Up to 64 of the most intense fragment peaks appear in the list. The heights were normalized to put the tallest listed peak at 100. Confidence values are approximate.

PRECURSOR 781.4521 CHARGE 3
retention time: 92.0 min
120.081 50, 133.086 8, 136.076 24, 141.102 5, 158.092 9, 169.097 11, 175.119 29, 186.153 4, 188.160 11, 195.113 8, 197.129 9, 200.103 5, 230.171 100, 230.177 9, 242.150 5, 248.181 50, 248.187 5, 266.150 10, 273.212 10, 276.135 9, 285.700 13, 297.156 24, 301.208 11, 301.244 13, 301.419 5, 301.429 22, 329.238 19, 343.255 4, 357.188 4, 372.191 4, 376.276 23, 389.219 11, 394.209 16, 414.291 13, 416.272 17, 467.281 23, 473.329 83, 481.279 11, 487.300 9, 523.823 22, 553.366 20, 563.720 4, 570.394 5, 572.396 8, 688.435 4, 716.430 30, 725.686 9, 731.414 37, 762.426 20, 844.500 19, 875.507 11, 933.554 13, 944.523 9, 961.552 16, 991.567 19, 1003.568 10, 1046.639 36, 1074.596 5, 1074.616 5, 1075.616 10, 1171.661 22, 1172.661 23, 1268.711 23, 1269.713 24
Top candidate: [+229.1629]-AIRYPMIPPAQLFQLQAR, 99%
Molecular formula: C106[13C]4H177N28[15N]O25S | Share of listed intensity explained: 53% | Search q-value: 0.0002 | From protein: BTB/POZ domain-containing protein 17 (Btbd17, Q9DB72) | Residues: 254-271 | Species: Mus musculus | Observed mass: 2341.334 Da | Residues the ladder does not order: Y4-M6, P9-A10, F13-Q14, L15-A17
Fragment annotation: 175.119 is y1 | 487.300 is y4 | 762.426 is y6 | 875.507 is y7 | 1003.568 is y8 | 1171.661 is y10 | 1268.711 is y11 | 301.208 is b1 | 414.291 is b2 | 570.394 is b3 | 285.700 is b3^2 | 961.552 is b6 | 481.279 is b6^2 | 158.092 is y1-NH3 | 357.188 is y3-NH3 | 553.366 is b3-NH3 | 716.430 is b4-NH3 | 944.523 is b6-NH3 | 1075.616 is b17-H2O^2 | 273.212 is a1 | 933.554 is a6 | 266.150 is internal PPA | 297.156 is internal PAQ | 389.219 is internal QLF | 394.209 is internal PPAQ | 120.081 is immonium F | 136.076 is immonium Y | 230.171 is whole tag | 1172.661 is y10 iso1 | 1269.713 is y11 iso1

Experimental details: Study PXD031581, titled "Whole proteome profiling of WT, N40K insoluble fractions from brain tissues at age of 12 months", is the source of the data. The sample was obtained from Mus musculus. Experimental condition: run type: fraction series; material: hippocampus; time: 12 months of age; extract: RIPA-insoluble fraction (8 M urea, 2% SDS); tmt mix: wild type and N40K transgenic; fraction: 35. Enzyme: trypsin. Acquisition details: instrument Q Exactive HF, fragmentation HCD.